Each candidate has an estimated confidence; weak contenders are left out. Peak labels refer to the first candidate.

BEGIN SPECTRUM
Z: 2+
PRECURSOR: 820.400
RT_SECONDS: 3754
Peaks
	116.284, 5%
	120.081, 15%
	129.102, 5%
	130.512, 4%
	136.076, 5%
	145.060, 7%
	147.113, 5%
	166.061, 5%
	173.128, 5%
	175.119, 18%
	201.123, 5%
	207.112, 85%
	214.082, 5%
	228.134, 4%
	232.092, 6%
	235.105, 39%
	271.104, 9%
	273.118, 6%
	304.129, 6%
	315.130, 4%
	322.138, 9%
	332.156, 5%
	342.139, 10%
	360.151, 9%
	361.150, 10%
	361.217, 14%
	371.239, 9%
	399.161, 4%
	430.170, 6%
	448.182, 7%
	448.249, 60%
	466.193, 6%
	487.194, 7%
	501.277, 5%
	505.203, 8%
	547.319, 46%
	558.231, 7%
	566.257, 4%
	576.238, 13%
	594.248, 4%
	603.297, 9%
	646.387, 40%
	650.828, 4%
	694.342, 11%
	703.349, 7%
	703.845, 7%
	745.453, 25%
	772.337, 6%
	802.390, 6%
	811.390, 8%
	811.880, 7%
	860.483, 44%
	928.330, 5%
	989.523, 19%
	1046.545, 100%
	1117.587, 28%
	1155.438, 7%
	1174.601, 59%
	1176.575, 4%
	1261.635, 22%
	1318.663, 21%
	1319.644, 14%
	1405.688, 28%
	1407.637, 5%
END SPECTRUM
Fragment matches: 175.119 (y1 +R), 361.217 (y3 +SV), 448.249 (y4 +S), 547.319 (y5 +V), 646.387 (y6 +V), 745.453 (y7 +V), 860.483 (y8 +D), 989.523 (y9 +E), 1046.545 (y10 +G), 1117.587 (y11 +A), 1174.601 (y12 +G), 1261.635 (y13 +S), 1318.663 (y14 +G), 1405.688 (y15 +S), 703.349 (y15²⁺), 235.105 (b2 +SF), 322.138 (b3 +S), 466.193 (b5 +GS), 594.248 (b7 +GA), 650.828 (y14-H2O²⁺), 694.342 (y15-H2O²⁺), 304.129 (b3-H2O), 361.150 (b4-H2O), 448.182 (b5-H2O), 505.203 (b6-H2O), 576.238 (b7-H2O), 207.112 (a2), 566.257 (a7), 811.390 (parent-H2O²⁺), 811.880 (parent-NH3²⁺), 145.060 (int SG), 214.082 (int SGS-H2O), 232.092 (int SGS), 273.118 (int GSGA), 315.130 (int GAGE), 120.081 (F immonium), 703.845 (y15²⁺ iso1)
First choice: SFSGSGAGEDVVVSSVR 99%
Chemical formula: C68H110N20O27; Calculated mass: 1638.7849 Da; Bond coverage: 14 of 16; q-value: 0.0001; Organism: Marchantia polymorpha

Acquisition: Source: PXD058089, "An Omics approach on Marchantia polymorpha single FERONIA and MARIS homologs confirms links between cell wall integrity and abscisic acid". The sample was obtained from Marchantia polymorpha. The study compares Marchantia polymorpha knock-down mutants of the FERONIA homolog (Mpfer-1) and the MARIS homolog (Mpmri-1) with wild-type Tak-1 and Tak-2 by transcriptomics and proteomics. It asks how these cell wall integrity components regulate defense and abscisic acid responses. Sample conditions: run type: fraction series; material: thallus with rhizoids; pooled conditions: Tak-1, Tak-2, Mpfer-1, Mpmri-1; extract: strong cation exchange fractionation; fraction: SCX fraction 5. Enzyme: trypsin. Fragmentation by HCD; spectra measured on Q Exactive Plus.